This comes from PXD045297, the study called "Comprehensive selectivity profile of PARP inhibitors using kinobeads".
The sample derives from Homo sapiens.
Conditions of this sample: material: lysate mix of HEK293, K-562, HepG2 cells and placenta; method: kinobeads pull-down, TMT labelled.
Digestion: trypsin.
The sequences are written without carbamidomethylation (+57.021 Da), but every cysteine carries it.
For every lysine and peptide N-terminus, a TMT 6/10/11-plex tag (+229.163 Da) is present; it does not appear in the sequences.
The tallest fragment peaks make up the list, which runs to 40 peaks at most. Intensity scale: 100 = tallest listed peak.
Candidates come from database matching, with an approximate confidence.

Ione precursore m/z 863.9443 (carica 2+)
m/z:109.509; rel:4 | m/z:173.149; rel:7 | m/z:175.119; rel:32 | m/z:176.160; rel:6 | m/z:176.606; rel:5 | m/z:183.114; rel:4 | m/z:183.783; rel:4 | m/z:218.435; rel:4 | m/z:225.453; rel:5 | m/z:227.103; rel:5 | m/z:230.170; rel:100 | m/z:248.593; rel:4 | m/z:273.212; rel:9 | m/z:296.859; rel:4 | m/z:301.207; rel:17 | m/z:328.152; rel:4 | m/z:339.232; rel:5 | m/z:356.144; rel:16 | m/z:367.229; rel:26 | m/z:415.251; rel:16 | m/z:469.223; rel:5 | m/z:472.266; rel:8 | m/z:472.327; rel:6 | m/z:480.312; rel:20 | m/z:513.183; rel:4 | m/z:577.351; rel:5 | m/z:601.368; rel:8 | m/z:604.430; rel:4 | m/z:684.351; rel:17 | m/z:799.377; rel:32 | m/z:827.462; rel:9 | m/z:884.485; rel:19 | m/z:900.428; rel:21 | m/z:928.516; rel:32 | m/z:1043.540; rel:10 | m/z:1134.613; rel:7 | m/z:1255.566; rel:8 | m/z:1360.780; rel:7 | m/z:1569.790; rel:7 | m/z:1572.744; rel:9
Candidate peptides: {"ANGPDDTPEEILAR": "almost certain, 99%"}
Monoisotopic mass: 1725.8736 Da; Matched intensity: 68%; Bonds covered: 9 of 13; Termini: one end was not made by the enzyme
What each peak is:
m/z:109.509; rel:4; label:? | m/z:173.149; rel:7; label:? | m/z:175.119; rel:32; label:y1 | m/z:176.160; rel:6; label:? | m/z:176.606; rel:5; label:? | m/z:183.114; rel:4; label:? | m/z:183.783; rel:4; label:? | m/z:218.435; rel:4; label:? | m/z:225.453; rel:5; label:? | m/z:227.103; rel:5; label:internal PE | m/z:230.170; rel:100; label:cleaved tag | m/z:248.593; rel:4; label:? | m/z:273.212; rel:9; label:a1 | m/z:296.859; rel:4; label:? | m/z:301.207; rel:17; label:b1 | m/z:328.152; rel:4; label:internal TPE | m/z:339.232; rel:5; label:? | m/z:356.144; rel:16; label:internal PEE | m/z:367.229; rel:26; label:? | m/z:415.251; rel:16; label:b2 | m/z:469.223; rel:5; label:? | m/z:472.266; rel:8; label:b3 | m/z:472.327; rel:6; label:y4 | m/z:480.312; rel:20; label:? | m/z:513.183; rel:4; label:? | m/z:577.351; rel:5; label:? | m/z:601.368; rel:8; label:y5 | m/z:604.430; rel:4; label:? | m/z:684.351; rel:17; label:b5 | m/z:799.377; rel:32; label:b6 | m/z:827.462; rel:9; label:y7 | m/z:884.485; rel:19; label:? | m/z:900.428; rel:21; label:b7 | m/z:928.516; rel:32; label:y8 | m/z:1043.540; rel:10; label:y9 | m/z:1134.613; rel:7; label:? | m/z:1255.566; rel:8; label:b10 | m/z:1360.780; rel:7; label:? | m/z:1569.790; rel:7; label:? | m/z:1572.744; rel:9; label:?